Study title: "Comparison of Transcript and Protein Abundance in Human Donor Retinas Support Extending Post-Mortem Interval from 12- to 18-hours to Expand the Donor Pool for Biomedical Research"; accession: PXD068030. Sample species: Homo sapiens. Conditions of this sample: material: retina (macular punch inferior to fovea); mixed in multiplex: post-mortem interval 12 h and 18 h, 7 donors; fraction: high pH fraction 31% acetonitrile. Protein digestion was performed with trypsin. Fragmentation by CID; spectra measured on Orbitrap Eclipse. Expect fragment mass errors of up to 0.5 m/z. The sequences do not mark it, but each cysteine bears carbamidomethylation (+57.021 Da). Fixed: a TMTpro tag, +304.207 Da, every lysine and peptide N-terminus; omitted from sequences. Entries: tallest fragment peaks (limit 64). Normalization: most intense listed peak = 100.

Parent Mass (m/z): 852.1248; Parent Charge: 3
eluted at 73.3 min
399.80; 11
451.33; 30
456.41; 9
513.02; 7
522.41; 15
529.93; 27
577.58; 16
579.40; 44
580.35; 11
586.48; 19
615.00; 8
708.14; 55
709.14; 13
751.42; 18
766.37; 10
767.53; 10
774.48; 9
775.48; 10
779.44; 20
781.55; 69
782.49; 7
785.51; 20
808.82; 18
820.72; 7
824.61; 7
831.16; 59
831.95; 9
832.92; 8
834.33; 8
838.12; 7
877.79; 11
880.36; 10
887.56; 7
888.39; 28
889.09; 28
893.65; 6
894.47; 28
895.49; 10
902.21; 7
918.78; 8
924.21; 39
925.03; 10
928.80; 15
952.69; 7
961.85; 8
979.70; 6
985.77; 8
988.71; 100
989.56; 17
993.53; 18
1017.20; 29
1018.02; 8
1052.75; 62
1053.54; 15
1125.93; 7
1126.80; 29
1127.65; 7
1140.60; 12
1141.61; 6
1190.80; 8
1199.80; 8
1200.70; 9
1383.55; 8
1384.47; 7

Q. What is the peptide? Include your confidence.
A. MPHQLFIGGEFVDAEGAK
Certainty: near certain, 99%

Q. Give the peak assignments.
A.
451.33: y1 +K
522.41: y2 +A
579.40: y3 +G
779.44: y5 +AE
894.47: y6 +D
993.53: y7 +V
1140.60: y8 +F
1383.55: y11 +GGE
399.80: b4(2+)
456.41: b5(2+) +L
529.93: b6(2+) +F
586.48: b7(2+) +I
615.00: b8(2+) +G
708.14: b10(2+) +GE
781.55: b11(2+) +F
831.16: b12(2+) +V
888.39: b13(2+) +D
924.21: b14(2+) +A
988.71: b15(2+) +E
1017.20: b16(2+) +G
1052.75: b17(2+) +A
979.70: b15-H2O(2+)
1200.70: a8
580.35: y3 M+1
895.49: y6 M+1
1141.61: y8 M+1
1384.47: y11 M+1

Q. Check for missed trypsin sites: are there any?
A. No.

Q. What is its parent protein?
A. Cytosolic 10-formyltetrahydrofolate dehydrogenase (ALDH1L1, O75891), residues 420 to 437.

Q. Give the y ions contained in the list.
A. y1, y2, y3, y5, y6, y7, y8 and y11.

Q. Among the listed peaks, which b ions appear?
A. b4, b5, b6, b7, b8, b10, b11, b12, b13, b14, b15, b16 and b17.